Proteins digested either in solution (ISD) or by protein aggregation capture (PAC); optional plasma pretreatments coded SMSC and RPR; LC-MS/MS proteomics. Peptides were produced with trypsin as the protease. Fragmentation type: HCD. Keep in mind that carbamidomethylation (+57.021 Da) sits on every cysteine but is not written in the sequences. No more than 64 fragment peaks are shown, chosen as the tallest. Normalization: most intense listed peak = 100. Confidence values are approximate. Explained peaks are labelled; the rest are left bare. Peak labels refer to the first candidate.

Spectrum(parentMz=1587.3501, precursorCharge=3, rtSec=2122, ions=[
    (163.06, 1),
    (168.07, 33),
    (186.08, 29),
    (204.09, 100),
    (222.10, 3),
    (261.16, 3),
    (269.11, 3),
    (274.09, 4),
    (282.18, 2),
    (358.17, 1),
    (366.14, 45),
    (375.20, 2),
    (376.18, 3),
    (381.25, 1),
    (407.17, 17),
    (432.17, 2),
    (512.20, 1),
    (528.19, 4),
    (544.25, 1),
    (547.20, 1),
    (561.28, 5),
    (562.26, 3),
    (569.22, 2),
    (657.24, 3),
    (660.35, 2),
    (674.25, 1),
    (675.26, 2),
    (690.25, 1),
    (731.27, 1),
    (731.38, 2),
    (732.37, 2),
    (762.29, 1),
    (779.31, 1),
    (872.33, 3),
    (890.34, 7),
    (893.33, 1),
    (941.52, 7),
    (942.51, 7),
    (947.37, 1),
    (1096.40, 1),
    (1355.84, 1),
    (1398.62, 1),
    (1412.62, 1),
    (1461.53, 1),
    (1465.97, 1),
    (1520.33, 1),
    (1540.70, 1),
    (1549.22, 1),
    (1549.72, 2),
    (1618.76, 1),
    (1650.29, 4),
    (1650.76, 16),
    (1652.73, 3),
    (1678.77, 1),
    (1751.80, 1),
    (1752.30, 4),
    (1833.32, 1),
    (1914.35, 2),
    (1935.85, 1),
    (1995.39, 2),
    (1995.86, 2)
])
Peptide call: unknown